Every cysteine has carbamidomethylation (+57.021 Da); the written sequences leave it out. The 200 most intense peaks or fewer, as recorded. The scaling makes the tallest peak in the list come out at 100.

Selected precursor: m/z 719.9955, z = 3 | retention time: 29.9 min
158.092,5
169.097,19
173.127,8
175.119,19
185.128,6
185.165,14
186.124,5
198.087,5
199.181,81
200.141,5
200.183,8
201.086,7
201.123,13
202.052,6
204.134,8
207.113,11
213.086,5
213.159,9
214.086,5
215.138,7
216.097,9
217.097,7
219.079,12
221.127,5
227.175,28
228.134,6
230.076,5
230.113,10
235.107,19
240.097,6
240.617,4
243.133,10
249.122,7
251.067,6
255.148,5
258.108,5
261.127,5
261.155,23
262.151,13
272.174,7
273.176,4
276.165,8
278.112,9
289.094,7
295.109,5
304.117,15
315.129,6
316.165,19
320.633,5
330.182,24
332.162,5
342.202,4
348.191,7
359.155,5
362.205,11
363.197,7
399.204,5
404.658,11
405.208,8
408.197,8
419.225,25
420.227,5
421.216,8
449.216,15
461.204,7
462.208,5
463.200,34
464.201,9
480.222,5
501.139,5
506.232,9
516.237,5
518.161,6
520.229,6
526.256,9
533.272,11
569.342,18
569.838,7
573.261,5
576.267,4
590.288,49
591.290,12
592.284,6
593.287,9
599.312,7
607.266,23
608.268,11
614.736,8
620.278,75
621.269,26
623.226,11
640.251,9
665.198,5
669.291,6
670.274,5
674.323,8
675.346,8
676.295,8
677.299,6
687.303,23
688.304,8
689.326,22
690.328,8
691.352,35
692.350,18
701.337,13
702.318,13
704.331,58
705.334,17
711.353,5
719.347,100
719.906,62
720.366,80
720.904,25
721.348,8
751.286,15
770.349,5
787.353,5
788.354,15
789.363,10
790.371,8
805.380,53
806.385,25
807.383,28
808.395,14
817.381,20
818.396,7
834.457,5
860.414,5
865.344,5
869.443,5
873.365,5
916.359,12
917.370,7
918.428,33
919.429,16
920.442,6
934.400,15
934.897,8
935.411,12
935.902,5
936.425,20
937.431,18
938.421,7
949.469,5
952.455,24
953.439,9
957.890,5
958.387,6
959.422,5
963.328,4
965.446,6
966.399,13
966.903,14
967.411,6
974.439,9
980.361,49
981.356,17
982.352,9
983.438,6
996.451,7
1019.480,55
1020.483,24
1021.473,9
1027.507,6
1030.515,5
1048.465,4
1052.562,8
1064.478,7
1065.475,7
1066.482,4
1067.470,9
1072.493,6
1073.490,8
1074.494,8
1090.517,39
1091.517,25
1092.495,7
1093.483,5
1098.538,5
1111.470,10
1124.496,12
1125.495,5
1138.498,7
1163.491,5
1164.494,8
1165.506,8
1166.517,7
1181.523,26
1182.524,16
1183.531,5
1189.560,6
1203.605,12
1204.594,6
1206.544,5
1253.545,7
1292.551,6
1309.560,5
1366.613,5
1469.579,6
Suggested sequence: unidentified
Measured neutral mass: 2156.965 Da

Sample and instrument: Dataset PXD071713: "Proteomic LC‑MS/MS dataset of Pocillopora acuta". The sample analysed here came from Pocillopora acuta. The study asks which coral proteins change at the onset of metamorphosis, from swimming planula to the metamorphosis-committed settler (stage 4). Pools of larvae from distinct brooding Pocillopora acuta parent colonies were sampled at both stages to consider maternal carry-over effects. Recorded for this sample: material: whole larvae (pool of 10); time: planula larva. The digesting enzyme was trypsin. Setup: Q Exactive HF, HCD.